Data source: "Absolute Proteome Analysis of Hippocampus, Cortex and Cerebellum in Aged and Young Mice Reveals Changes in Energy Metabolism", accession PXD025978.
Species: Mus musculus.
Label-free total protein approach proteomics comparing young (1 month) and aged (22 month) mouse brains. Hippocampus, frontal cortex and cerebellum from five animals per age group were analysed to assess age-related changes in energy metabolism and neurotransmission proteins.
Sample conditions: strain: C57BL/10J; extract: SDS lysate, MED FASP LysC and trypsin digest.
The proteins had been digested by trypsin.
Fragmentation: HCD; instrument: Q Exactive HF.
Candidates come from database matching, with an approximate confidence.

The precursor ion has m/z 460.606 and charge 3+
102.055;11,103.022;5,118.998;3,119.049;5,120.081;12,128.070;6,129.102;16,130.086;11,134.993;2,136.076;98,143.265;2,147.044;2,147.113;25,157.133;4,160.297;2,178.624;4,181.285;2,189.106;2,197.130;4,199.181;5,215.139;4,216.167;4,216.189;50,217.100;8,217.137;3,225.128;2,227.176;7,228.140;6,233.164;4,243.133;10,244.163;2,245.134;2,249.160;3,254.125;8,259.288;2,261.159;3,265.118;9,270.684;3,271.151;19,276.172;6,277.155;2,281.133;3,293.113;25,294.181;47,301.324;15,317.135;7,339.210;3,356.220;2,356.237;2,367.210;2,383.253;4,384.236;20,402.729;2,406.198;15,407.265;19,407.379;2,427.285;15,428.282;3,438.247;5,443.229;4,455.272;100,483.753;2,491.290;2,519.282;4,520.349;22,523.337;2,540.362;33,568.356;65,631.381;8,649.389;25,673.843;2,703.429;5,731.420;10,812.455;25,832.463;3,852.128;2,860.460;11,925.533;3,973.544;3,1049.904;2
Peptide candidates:
#1 NRIAIYELLFK, probability 0.99
Formula: C66H106N16O16 | Calculated mass: 1378.7973 Da | Matched intensity: 79% | Cleavages seen: 9 of 10 | Measured neutral mass: 1378.796 Da | Order not shown by the fragments: N1-R2
Peak annotations:
imm(E): 102.055
imm(F): 120.081
y1-H2O: 129.102
y1-NH3: 130.086
imm(Y): 136.076
y1: 147.113
int LL-CO: 199.181
int EL-CO: 215.139
int LL: 227.176
b4^2+: 228.140
int LF-CO: 233.164
int EL: 243.133
b2-NH3: 254.125
int LF: 261.159
int YE-CO: 265.118
b2: 271.151
b5-NH3^2+: 276.172
y2-NH3: 277.155
int YE: 293.113
y2: 294.181
int ELL: 356.220
a3: 356.237
b3-NH3: 367.210
b3: 384.236
int IYE: 406.198
y3: 407.265
b4-NH3: 438.247
b4: 455.272
int IYEL: 519.282
y4: 520.349
a5: 540.362
b5: 568.356
y5-H2O: 631.381
y5: 649.389
a6: 703.429
b6: 731.420
y6: 812.455
a7: 832.463
b7: 860.460
y7: 925.533
b8: 973.544